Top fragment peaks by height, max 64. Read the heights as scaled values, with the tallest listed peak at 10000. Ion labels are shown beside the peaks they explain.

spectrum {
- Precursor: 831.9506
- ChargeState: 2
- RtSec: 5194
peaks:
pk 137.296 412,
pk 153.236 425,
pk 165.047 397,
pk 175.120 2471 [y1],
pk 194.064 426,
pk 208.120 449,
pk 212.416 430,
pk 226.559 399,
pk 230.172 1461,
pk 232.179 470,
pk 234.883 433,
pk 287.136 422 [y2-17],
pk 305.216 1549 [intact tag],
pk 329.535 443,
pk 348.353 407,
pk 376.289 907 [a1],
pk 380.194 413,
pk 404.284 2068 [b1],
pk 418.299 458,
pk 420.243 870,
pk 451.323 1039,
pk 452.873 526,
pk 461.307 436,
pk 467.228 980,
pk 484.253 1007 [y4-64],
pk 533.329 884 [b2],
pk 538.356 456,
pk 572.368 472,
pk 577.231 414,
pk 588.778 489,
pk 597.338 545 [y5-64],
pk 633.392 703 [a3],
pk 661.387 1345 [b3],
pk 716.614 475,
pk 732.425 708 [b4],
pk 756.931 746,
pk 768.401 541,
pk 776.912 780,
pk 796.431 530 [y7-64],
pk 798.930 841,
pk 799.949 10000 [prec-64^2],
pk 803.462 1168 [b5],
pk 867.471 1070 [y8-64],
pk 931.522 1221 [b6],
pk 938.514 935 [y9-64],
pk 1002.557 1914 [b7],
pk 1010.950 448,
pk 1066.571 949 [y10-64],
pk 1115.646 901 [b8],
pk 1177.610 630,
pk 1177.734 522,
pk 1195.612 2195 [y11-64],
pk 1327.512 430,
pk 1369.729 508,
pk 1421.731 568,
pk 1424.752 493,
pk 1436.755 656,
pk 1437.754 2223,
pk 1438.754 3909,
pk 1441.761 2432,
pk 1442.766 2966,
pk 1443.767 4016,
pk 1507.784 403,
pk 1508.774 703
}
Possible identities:
#1 (+304.21)-VEQAAQAIPM(+15.99)ER, firm
Modified residues: a TMTpro tag on the N-terminus and oxidation on M10 | Calculated mass: 1661.8731 Da | Precursor mass error: +8.1 ppm | Explained intensity: 48% | Stretches of unproven order: P9-E11

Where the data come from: The analysed material came from Mus musculus. The sample: run type: fraction series; material: hippocampus; fraction: 34. Enzyme used for proteolysis: trypsin. Mass spectrometer: Orbitrap Exploris 480. Fragmentation method: HCD.